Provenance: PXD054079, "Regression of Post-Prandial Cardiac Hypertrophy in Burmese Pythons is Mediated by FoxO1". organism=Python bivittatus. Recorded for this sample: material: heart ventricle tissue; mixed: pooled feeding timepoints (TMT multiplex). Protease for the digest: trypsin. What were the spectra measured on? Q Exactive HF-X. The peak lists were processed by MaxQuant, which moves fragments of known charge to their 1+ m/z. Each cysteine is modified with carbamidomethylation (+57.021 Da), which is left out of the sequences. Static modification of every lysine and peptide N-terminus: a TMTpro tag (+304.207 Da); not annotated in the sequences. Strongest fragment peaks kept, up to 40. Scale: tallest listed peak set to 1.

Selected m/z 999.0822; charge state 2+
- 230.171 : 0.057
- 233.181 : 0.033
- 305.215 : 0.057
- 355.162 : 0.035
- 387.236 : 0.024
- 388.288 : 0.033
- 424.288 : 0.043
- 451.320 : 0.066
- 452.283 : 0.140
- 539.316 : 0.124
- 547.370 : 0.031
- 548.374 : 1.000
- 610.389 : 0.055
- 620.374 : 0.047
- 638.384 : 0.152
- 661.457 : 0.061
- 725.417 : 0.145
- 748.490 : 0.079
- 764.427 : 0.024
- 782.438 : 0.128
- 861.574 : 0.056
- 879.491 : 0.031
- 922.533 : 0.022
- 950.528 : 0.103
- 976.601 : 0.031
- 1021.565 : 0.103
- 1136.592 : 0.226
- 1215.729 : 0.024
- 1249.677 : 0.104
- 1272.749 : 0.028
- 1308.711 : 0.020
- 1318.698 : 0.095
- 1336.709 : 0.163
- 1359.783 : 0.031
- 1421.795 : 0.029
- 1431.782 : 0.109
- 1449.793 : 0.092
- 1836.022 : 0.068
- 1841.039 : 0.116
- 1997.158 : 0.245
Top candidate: FSVSGPAADISIPK
ID confidence: 0.99
Competing matches: nothing close
Mass error: +0.4 ppm | Share of listed intensity explained: 91% | Bond coverage: 13 of 13 | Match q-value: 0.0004 | Source protein: Neuroblast differentiation-associated protein AHNAK-like (LOC103049786, A0A9F3QUL8) | Location: 450-463 | Organism: Python bivittatus | Residues the ladder does not order: none
Ion assignments: 305.215 whole tag, 355.162 internal PAAD, 424.288 a1, 451.320 y1, 452.283 b1, 539.316 b2, 548.374 y2, 610.389 a3, 620.374 b3-H2O, 638.384 b3, 661.457 y3, 725.417 b4, 748.490 y4, 764.427 b5-H2O, 782.438 b5, 861.574 y5, 879.491 b6, 922.533 a7, 950.528 b7, 976.601 y6, 1021.565 b8, 1136.592 b9, 1215.729 y9, 1249.677 b10, 1272.749 y10, 1308.711 a11, 1318.698 b11-H2O, 1336.709 b11, 1359.783 y11, 1421.795 a12, 1431.782 b12-H2O, 1449.793 b12, 1997.158 precursor